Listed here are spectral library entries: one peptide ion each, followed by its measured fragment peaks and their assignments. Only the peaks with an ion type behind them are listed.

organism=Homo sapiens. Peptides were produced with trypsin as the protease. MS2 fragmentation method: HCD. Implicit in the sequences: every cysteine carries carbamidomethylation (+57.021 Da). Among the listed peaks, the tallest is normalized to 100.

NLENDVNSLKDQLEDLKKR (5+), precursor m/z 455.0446
101.072:13 [immonium Q]; 102.056:29 [immonium E];
175.119:64 [y1]; 200.140:87 [a2];
211.108:17 [b2-NH3]; 228.135:76 [b2];
272.701:75 [y4(2+)]; 303.214:30 [y2];
315.167:10 [internal-NSL]; 330.214:26 [y5(2+)];
341.110:22 [internal-END-H2O]; 357.178:45 [b3];
359.120:28 [internal-END]; 385.729:12 [y6-H2O(2+)];
394.736:15 [y6(2+)]; 424.914:20 [y10(3+)];
431.309:37 [y3]; 451.279:14 [y7(2+)];
462.608:12 [y11(3+)]; 471.221:18 [b4];
472.205:10 [internal-LEND]; 491.620:60 [y12(3+)];
506.795:21 [y8-NH3(2+)]; 515.306:12 [y8(2+)];
529.634:100 [y13(3+)]; 544.393:33 [y4];
569.220:16 [b5-NH3]; 572.820:65 [y9(2+)];
586.248:90 [b5]; 628.356:11 [y10-NH3(2+)];
636.868:78 [y10(2+)]; 659.421:53 [y5];
693.410:32 [y11(2+)]; 736.926:17 [y12(2+)];
788.463:48 [y6]; 901.548:12 [y7];
1144.639:13 [y9]
Assignment confidence: secure

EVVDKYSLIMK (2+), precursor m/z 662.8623
102.056:4 [a1]; 104.053:16 [immonium M];
129.103:63 [y1-H2O]; 130.087:27 [y1-NH3];
136.076:18 [immonium Y]; 147.113:54 [y1];
201.124:100 [a2]; 211.108:14 [b2-H2O];
215.103:9 [internal-VD]; 229.119:59 [b2];
244.129:15 [internal-DK]; 260.143:8 [y2-H2O];
278.154:64 [y2]; 310.177:7 [b3-H2O];
314.208:3 [internal-SLI]; 328.189:6 [b3];
343.198:5 [internal-VDK]; 346.176:4 [internal-YSL-H2O];
364.187:4 [internal-YSL]; 391.238:12 [y3];
425.203:3 [b4-H2O]; 433.246:3 [y7-NH3(2+)];
441.760:13 [y7(2+)]; 477.271:5 [internal-YSLI];
492.284:3 [internal-KYSL]; 499.274:13 [y8(2+)];
504.322:5 [y4]; 506.261:3 [internal-VDKY];
548.808:35 [y9(2+)]; 591.354:18 [y5];
598.342:9 [y10(2+)]; 653.858:41 [precursor-H2O(2+)];
706.379:8 [a6]; 716.362:6 [b6-H2O];
734.373:5 [b6]; 736.407:4 [y6-H2O];
754.418:36 [y6]; 803.390:5 [b7-H2O];
821.401:4 [b7]; 882.513:19 [y7];
916.479:11 [b8-H2O]; 934.490:10 [b8];
997.540:44 [y8]; 1029.566:6 [b9-H2O];
1047.578:7 [b9]; 1096.609:34 [y9]
Assignment confidence: secure

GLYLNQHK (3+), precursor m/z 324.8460
110.071:7 [immonium H]; 129.102:28 [y1-H2O];
130.086:6 [y1-NH3]; 136.075:100 [immonium Y];
143.118:92 [a2]; 147.112:8 [y1];
171.113:10 [b2]; 228.134:1 [internal-LN];
243.107:1 [internal-NQ]; 249.159:53 [internal-LY-CO];
263.639:3 [y4(2+)]; 266.160:11 [y2-H2O];
277.153:10 [internal-LY]; 284.171:18 [y2];
320.182:14 [y5(2+)]; 380.167:8 [internal-NQH];
393.201:4 [y6-NH3(2+)]; 395.203:6 [y3-NH3];
401.713:29 [y6(2+)]; 412.229:3 [y3];
493.247:3 [internal-LNQH]; 509.246:13 [y4-NH3];
526.272:54 [y4]; 622.333:4 [y5-NH3];
639.356:32 [y5]
Assignment confidence: secure